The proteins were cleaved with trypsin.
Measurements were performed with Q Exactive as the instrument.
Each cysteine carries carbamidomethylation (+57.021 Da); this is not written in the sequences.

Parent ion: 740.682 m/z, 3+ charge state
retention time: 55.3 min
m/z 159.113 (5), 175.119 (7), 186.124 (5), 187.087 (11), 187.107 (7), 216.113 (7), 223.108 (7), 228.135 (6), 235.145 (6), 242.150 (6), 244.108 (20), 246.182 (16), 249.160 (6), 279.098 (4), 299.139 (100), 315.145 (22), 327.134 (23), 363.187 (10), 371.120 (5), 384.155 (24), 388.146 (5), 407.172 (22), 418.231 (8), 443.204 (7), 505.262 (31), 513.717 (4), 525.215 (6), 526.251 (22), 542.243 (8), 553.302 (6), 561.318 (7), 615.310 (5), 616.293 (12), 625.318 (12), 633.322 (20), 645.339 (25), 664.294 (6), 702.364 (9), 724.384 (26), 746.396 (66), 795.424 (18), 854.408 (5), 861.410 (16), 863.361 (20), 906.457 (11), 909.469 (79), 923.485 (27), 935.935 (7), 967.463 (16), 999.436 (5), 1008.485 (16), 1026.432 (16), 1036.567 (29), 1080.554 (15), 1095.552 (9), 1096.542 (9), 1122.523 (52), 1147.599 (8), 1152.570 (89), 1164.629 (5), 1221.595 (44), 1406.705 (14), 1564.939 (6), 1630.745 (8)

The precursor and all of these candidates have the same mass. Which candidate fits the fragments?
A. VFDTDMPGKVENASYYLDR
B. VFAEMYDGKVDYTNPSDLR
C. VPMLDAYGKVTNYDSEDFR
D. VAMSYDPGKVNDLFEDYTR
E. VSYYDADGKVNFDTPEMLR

VSYYDADGKVNFDTPEMLR, listed as E. For the b and y ions, the match counts are 2 for A, 1 for B, 2 for C, 1 for D and 12 for E.

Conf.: confident
Ion assignments:
a2	159.113
y1	175.119
b2	187.107
y5	645.339
y6	746.396
y15^2+	854.408
y7	861.410
y16^2+	935.935
b9	999.436
y8	1008.485
y9	1122.523
y10	1221.595
y12	1406.705
Another precursor seems to contribute: AGWQIQAVVYSEK/2 at m/z 739.89, with b3 315.145, y3 363.187, b4 443.204, y4 526.251, y5 625.318, y6 724.384, y7 795.424, y8 923.485, y9 1036.567, y10 1164.629